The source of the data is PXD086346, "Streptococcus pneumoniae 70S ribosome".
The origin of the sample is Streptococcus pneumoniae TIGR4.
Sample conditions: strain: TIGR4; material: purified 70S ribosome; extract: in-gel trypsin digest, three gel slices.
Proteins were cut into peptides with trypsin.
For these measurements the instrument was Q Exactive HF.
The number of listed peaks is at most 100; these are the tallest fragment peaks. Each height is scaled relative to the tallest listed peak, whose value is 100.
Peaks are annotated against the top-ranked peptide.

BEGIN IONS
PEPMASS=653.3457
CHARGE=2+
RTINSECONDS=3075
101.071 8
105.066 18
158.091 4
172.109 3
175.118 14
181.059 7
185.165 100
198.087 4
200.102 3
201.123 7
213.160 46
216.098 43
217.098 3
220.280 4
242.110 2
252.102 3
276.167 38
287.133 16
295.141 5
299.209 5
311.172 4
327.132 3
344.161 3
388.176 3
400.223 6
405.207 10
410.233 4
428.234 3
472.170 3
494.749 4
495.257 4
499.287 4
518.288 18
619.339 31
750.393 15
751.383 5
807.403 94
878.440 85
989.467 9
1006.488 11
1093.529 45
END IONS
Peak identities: 101.071 -> imm. Q; 158.091 -> y1-NH3; 172.109 -> int(QA-CO); 175.118 -> y1; 185.165 -> a2; 198.087 -> int(SQ-H2O); 200.102 -> int(QA); 201.123 -> int(LS); 213.160 -> b2; 216.098 -> int(SQ); 276.167 -> y2; 287.133 -> int(SQA); 388.176 -> y3-NH3; 405.207 -> y3; 410.233 -> b4-H2O; 494.749 -> y9-H2O++; 499.287 -> b5; 518.288 -> y4; 619.339 -> y5; 807.403 -> y7; 878.440 -> y8; 989.467 -> y9-NH3; 1006.488 -> y9; 1093.529 -> y10
Peptide: VLSQAGMTLETR
ID confidence: 99%
Lower-ranked matches: none close
Mods: none; Molecular formula: C54H96N16O19S; Theoretical neutral mass: 1304.6758 Da; Precursor mass error: +0.8 ppm; Intensity explained: 87%; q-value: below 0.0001; Precursor neutral mass: 1304.677 Da; Order not fixed by the main ion series: V1-L2, G6-M7